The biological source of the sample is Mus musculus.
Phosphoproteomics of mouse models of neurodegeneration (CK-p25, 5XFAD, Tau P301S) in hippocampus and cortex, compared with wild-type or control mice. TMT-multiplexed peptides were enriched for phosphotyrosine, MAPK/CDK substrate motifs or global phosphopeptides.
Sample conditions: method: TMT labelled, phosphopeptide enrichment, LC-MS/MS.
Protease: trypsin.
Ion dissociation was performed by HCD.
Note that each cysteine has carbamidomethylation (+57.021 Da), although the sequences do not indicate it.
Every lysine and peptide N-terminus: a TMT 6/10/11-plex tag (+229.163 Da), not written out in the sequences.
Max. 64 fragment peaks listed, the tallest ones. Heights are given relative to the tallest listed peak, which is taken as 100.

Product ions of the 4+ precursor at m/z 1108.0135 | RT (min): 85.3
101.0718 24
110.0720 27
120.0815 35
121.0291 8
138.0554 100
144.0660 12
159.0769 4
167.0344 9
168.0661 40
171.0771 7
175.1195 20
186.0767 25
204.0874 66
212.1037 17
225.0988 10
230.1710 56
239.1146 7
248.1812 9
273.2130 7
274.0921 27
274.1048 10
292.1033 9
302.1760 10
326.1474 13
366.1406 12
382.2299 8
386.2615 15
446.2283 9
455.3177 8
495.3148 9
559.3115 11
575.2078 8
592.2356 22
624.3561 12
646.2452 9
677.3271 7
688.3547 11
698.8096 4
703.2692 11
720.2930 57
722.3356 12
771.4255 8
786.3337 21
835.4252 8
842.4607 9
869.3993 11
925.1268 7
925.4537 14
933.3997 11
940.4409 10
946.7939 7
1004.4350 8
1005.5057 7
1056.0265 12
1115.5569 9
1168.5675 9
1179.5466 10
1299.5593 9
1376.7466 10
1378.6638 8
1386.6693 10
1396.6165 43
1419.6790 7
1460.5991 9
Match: M[+15.9949]S[+79.9663]LEFATGDSTQPNGGLSHTGTPKPPGVQM[+15.9949]DQPCCR [high]
Modifications: oxidation on M1, phosphorylation on S2 and oxidation on M30 | Molecular formula: C175[13C]8H293N50[15N]2O65PS4 | Theoretical neutral mass: 4428.0050 Da | Explained intensity: 45% | Bond coverage: 7 of 35 | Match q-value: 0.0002 | Protein match: Endophilin-A1 (Sh3gl2, Q62420) | Taxon: Mus musculus | Measured neutral mass: 4428.025 Da | Order taken from the database: M1-E4, T7-K24, P25-D31, P33-C35
Labelled peaks:
101.0718 24 "immonium Q"
110.0720 27 "immonium H"
120.0815 35 "immonium F"
121.0291 8 "unassigned"
138.0554 100 "unassigned"
144.0660 12 "unassigned"
159.0769 4 "unassigned"
167.0344 9 "unassigned"
168.0661 40 "unassigned"
171.0771 7 "unassigned"
175.1195 20 "y1"
186.0767 25 "unassigned"
204.0874 66 "unassigned"
212.1037 17 "unassigned"
225.0988 10 "unassigned"
230.1710 56 "intact tag"
239.1146 7 "unassigned"
248.1812 9 "unassigned"
273.2130 7 "unassigned"
274.0921 27 "unassigned"
274.1048 10 "int(TGD)"
292.1033 9 "unassigned"
302.1760 10 "unassigned"
326.1474 13 "int(SHT)"
366.1406 12 "unassigned"
382.2299 8 "unassigned"
386.2615 15 "unassigned"
446.2283 9 "b2-H3PO4"
455.3177 8 "unassigned"
495.3148 9 "unassigned"
559.3115 11 "b3-H3PO4"
575.2078 8 "y4-NH3"
592.2356 22 "y4"
624.3561 12 "unassigned"
646.2452 9 "unassigned"
677.3271 7 "unassigned"
688.3547 11 "b4-H3PO4"
698.8096 4 "unassigned"
703.2692 11 "y5-NH3"
720.2930 57 "y5"
722.3356 12 "b4-CH4SO"
771.4255 8 "unassigned"
786.3337 21 "b4"
835.4252 8 "b5-H3PO4"
842.4607 9 "unassigned"
869.3993 11 "b5-CH4SO"
925.1268 7 "unassigned"
925.4537 14 "unassigned"
933.3997 11 "b5"
940.4409 10 "b6-CH4SO"
946.7939 7 "unassigned"
1004.4350 8 "b6"
1005.5057 7 "unassigned"
1056.0265 12 "unassigned"
1115.5569 9 "unassigned"
1168.5675 9 "unassigned"
1179.5466 10 "b9-H3PO4"
1299.5593 9 "y11-CH4SO"
1376.7466 10 "unassigned"
1378.6638 8 "unassigned"
1386.6693 10 "unassigned"
1396.6165 43 "y12-CH4SO"
1419.6790 7 "unassigned"
1460.5991 9 "y12"